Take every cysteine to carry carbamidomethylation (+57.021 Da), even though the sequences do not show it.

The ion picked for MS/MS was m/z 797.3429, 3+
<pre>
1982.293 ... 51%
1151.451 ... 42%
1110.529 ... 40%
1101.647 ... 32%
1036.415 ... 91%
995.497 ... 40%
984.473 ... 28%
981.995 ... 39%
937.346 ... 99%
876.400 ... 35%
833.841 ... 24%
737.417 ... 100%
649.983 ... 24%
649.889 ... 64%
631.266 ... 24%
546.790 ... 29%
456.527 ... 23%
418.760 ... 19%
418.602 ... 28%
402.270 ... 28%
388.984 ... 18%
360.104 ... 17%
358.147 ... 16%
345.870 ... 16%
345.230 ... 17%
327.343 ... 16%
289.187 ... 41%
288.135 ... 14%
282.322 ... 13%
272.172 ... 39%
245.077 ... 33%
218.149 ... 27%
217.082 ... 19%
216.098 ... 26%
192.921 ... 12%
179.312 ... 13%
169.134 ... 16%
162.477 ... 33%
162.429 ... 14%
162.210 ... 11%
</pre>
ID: KDDYNDDAVDEDEESTFLAAK
How sure: 90%
Could also be: none in contention
Mods: none | Precursor error: -0.5 ppm | Intensity explained: 45% | Backbone bonds with an ion: 9 of 20 | Neutral mass: 2389.007 Da | Order taken from the database: K1-A8, S15-F17, A20-K21
Peak annotations:
y2 +AK: 218.149
y3 +A: 289.187
y4 +L: 402.270
y7 +STF: 737.417
y9 +EE: 995.497
y10 +D: 1110.529
b8: 937.346
b9 +V: 1036.415
b10 +D: 1151.451
internal-ES: 217.082
internal-DE: 245.077
internal-DED: 360.104

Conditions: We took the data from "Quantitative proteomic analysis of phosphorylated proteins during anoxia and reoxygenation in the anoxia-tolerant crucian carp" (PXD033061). The sample comes from Carassius carassius. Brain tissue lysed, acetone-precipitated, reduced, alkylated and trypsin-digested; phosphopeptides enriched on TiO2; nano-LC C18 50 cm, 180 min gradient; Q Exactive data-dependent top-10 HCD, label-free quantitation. Experimental condition: material: brain; extract: phosphopeptides (TiO2 enrichment). The digesting enzyme was trypsin. The measurements were made on Q Exactive.